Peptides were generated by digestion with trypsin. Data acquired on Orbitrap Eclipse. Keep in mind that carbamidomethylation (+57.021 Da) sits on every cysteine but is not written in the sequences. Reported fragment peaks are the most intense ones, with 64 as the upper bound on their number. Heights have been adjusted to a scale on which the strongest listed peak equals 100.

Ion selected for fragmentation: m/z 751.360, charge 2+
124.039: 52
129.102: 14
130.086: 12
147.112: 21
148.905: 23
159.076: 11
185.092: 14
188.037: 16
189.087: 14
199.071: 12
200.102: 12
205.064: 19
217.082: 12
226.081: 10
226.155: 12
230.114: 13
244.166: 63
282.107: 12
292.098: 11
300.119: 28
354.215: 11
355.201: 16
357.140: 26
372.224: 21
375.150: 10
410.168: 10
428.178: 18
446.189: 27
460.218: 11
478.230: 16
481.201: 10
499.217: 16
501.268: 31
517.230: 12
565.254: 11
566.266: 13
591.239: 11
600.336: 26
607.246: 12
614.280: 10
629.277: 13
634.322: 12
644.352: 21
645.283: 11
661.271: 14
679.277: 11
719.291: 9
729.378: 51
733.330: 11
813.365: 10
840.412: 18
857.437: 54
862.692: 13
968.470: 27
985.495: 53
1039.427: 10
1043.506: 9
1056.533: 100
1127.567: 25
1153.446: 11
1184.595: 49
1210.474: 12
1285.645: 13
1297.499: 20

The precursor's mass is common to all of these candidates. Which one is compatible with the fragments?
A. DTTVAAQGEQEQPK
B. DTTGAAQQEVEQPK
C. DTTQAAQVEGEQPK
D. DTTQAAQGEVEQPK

The answer is B, DTTGAAQQEVEQPK. Matched b and y ions: 7 for A, 17 for B, 11 for C and 13 for D.

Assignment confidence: confident, 99%
Ion assignments: 129.10 is y1-18, 130.09 is y1-17, 147.11 is y1, 159.08 is internal TG, 189.09 is a2, 199.07 is b2-18, 200.10 is internal AQ, 217.08 is b2, 226.16 is y2-18, 230.11 is internal TGA, 244.17 is y2, 300.12 is b3-18, 354.22 is y3-18, 355.20 is y3-17, 357.14 is b4-18, 372.22 is y3, 375.15 is b4, 428.18 is b5-18, 446.19 is b5, 499.22 is b6-18, 501.27 is y4, 517.23 is b6, 600.34 is y5, 634.32 is y12-18(2+), 645.28 is b7, 729.38 is y6, 840.41 is y7-17, 857.44 is y7, 968.47 is y8-17, 985.50 is y8, 1056.53 is y9, 1127.57 is y10, 1184.60 is y11, 1285.65 is y12